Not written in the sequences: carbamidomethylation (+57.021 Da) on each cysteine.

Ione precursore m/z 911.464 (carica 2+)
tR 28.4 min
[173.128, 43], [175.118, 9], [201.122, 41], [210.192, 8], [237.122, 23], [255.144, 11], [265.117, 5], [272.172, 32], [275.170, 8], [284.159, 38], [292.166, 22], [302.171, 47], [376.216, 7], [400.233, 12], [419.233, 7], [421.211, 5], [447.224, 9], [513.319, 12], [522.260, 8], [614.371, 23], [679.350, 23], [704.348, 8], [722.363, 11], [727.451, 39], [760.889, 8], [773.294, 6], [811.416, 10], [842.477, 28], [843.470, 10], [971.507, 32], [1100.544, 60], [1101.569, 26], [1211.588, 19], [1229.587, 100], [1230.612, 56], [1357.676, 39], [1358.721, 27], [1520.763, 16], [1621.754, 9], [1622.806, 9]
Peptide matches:
#1 SITYKEEEDLTLQPR: very strong
Modified residues: none | Chemical formula: C79H128N20O29 | Intensity explained: 80% | Source protein: Ornithine decarboxylase antizyme 3 (OAZ3, Q9UMX2) | Residues whose order the peaks leave open: S1-I2
Fragment ions: 175.12: y1+; 272.17: y2+; 400.23: y3+; 513.32: y4+; 614.37: y5+; 727.45: y6+; 842.48: y7+; 971.51: y8+; 1100.54: y9+; 1229.59: y10+; 1357.68: y11+; 679.35: y11++; 1520.76: y12+; 760.89: y12++; 811.42: y13++; 201.12: b2+; 302.17: b3+; 722.36: b6+; 255.14: y2-NH3+; 1211.59: y10-H2O+; 284.16: b3-H2O+; 447.22: b4-H2O+; 704.35: b6-H2O+; 173.13: a2+; 237.12: int(TY-CO); 265.12: int(TY); 292.17: int(YK); 421.21: int(YKE)

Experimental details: Organism(s): Homo sapiens. Experimental condition: material: spermatozoa; clinical group: healthy normozoospermic fertile. Protease for the digest: trypsin. The spectra were recorded on Q Exactive HF.